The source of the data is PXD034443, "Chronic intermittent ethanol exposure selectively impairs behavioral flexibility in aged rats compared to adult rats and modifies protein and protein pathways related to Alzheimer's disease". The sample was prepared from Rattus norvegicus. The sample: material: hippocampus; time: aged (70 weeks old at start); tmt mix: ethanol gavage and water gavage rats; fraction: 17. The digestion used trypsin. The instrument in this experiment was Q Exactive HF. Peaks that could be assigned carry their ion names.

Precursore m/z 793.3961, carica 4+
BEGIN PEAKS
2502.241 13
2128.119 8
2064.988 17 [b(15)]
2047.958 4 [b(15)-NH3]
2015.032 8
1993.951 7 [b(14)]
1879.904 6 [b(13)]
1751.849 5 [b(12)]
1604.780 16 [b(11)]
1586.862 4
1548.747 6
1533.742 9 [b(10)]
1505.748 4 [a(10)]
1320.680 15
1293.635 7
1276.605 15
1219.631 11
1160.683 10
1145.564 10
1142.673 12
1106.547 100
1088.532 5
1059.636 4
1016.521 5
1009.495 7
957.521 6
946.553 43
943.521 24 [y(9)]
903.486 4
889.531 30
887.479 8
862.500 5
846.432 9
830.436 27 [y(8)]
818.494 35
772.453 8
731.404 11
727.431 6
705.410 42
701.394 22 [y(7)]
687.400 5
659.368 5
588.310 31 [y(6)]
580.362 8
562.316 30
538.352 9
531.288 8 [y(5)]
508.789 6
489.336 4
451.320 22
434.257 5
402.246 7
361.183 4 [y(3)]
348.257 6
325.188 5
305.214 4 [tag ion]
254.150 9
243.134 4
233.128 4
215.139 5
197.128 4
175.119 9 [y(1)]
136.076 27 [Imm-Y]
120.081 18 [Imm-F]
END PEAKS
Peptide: EQPLDEEMK[+304.2071]EAFQNAYLELGGLGER
Posterior probability: 99%
Modifications: a TMTpro tag on K9; Elemental formula: C132[13C]7H217N33[15N]2O47S; Calculated monoisotopic mass: 3169.5562 Da; Precursor mass error: -0.3 ppm; Share of listed intensity explained: 29%; Bond coverage: 13 of 24; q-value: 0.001; Species: Rattus norvegicus; Stretches of unproven order: E1-E10, G21-L22, G23-E24